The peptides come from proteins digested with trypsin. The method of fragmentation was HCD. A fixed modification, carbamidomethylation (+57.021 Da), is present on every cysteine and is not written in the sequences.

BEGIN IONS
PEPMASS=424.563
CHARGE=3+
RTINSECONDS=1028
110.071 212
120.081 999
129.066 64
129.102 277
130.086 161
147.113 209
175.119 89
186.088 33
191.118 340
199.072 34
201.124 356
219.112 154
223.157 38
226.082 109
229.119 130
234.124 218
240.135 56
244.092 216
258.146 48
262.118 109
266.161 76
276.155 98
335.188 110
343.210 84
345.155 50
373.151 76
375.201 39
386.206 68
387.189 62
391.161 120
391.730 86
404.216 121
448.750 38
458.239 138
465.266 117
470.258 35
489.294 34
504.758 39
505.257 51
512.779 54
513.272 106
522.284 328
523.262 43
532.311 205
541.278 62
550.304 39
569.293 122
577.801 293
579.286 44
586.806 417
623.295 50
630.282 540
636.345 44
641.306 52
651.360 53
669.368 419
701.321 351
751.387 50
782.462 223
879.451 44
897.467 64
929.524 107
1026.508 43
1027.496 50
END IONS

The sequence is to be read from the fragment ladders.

The precursor is at m/z 424.563, its charge is 3+, and its neutral mass is 1270.667 Da.

y series, C-terminal end first, starting from the mass of water plus a proton (19.018):
y1 147.113: +128.095 = K
y2 276.155: +129.042 = E
y3 404.216: +128.061 = Q
y4 532.311: +128.095 = K
y5 669.368: +137.057 = H
y6 782.462: +113.094 = L/I
y7 929.524: +147.062 = F
From the last y ion to the intact peptide (MH+): 342.15 = an unassigned stretch

Reading, N- to C-terminus: {342.15}FLHKQEK (unresolved stretches are given as masses). Read L as L or I.

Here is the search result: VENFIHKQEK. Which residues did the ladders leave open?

Gap 342.15 -> VEN (342.154)
Total: 1270.667 Da calculated, 1270.667 Da from the precursor.

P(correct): 0.99
Marked peaks:
m/z 110.07: Imm-H
m/z 120.08: Imm-F
m/z 129.10: y1-H2O
m/z 130.09: y1-NH3
m/z 147.11: y1
m/z 201.12: a2
m/z 226.08: internal EN-H2O
m/z 229.12: b2
m/z 234.12: internal NF-CO
m/z 244.09: internal EN
m/z 258.15: y2-H2O
m/z 262.12: internal NF
m/z 266.16: internal HK
m/z 276.16: y2
m/z 335.19: y5^2
m/z 373.15: internal ENF-H2O
m/z 375.20: internal NFI
m/z 386.21: y3-H2O
m/z 387.19: y3-NH3
m/z 391.16: internal ENF
m/z 391.73: y6^2
m/z 404.22: y3
m/z 465.27: y7^2
m/z 522.28: y8^2
m/z 523.26: internal HKQE
m/z 532.31: y4
m/z 577.80: y9-H2O^2
m/z 586.81: y9^2
m/z 636.35: prec^2
m/z 651.36: y5-H2O
m/z 669.37: y5
m/z 782.46: y6
m/z 929.52: y7